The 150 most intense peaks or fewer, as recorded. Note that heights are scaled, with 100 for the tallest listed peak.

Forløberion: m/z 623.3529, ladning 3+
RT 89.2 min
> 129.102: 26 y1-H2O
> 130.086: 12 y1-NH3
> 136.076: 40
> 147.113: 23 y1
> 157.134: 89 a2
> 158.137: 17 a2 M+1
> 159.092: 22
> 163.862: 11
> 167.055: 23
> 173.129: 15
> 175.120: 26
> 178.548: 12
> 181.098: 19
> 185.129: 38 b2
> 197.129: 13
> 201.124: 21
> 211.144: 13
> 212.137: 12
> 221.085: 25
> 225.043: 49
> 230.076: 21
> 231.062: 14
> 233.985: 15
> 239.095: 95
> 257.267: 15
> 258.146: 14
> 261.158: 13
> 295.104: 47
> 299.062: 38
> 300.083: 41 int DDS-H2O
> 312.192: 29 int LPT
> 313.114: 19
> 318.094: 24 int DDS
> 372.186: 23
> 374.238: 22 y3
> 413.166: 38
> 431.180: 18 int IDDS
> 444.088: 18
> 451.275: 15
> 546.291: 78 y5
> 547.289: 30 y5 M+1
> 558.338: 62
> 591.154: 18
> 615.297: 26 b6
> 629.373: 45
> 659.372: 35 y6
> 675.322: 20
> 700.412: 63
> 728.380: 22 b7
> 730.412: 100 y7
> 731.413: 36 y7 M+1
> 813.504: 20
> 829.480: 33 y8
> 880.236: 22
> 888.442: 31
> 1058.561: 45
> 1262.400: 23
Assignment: AIDDSLLPTLVAIGDNLK [very strong]
Mods: none
Calculated mass: 1867.0302 Da
Error: +3.5 ppm
Share of listed intensity explained: 40%
Observed mass: 1867.037 Da

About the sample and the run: Enzymatic digestion was performed using trypsin. Fragmentation method: HCD.